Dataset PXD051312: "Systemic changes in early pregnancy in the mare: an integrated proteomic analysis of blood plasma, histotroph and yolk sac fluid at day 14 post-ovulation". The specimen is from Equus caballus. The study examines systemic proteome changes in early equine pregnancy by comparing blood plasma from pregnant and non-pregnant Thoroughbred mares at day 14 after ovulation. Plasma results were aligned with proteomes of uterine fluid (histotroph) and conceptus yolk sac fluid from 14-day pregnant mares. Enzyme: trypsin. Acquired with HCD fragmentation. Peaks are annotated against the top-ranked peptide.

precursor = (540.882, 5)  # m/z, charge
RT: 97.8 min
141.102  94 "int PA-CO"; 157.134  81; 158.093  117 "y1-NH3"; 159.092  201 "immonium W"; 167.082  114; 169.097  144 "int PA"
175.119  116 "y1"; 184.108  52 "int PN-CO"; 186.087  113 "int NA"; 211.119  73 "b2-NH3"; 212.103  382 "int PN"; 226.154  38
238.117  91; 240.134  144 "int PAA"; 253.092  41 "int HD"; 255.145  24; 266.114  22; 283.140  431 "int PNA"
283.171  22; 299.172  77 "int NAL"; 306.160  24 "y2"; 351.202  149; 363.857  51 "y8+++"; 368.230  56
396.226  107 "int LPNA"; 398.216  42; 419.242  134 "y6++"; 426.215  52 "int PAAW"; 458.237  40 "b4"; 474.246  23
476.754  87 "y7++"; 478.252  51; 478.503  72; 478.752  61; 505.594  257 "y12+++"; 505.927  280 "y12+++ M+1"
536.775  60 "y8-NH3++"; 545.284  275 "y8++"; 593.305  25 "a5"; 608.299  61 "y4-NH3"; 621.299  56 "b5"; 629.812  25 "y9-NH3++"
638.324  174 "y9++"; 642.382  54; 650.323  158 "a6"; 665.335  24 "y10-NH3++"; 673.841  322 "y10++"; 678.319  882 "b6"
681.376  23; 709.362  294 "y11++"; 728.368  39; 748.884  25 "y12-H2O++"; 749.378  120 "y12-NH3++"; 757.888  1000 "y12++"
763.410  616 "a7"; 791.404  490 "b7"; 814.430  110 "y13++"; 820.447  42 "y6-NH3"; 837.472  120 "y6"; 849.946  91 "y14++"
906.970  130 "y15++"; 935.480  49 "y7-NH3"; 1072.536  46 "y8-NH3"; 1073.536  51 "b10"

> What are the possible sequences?
ARETYGLPNALPAAWHDLVYRMR, high, 99%

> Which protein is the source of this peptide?
Sphingomyelin phosphodiesterase (SMPD1, F6PH25), residues 734 to 756.

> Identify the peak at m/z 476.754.
The ion y7++ gives the peak at m/z 476.754; it corresponds to the last 7 residues (DLVYRMR), charge 2+.

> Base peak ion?
For m/z 757.888, the assignment is y12++: the last 12 residues (PAAWHDLVYRMR), charge 2+.

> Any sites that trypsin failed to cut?
Missed cleavages: 2; C-terminal to R2 and R21.